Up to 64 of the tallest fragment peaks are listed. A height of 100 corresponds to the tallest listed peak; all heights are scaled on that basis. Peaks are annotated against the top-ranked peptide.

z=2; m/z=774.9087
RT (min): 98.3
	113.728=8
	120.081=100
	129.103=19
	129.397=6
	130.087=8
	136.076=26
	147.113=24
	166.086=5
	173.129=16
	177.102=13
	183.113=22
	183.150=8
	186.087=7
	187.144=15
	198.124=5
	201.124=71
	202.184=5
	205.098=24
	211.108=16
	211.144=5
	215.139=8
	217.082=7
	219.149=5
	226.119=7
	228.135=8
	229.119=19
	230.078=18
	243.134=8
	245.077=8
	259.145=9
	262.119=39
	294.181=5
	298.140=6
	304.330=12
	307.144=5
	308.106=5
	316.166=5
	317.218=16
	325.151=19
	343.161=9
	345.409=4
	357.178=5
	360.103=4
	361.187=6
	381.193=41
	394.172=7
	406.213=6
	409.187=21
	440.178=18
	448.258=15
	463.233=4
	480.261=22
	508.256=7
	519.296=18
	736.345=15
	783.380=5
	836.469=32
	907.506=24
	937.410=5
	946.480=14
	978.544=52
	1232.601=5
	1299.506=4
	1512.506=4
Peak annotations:
imm(F) 120.081
y1-H2O 129.103
y1-NH3 130.087
y1 147.113
internal GF-CO 177.102
a2 201.124
internal GF 205.098
b2-H2O 211.108
b2 229.119
internal ND 230.078
y3 317.218
b3-H2O 325.151
b3 343.161
b4-H2O 440.178
y4 448.258
y5 519.296
y8 836.469
y9 907.506
y10 978.544
b12 1232.601
Likeliest peptide: EVNDLAAGFLAMGLK
Conf.: 99%
Also possible: -
Elemental formula: C69H113N17O21S
Precursor error: +0.7 ppm
Share of listed intensity explained: 54%
Cleavages seen: 9 of 14
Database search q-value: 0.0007
Order taken from the database: E1-V2, D4-L5, G8-L10, G13-L14

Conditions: The enzyme used for digestion was trypsin. Acquired on Q Exactive.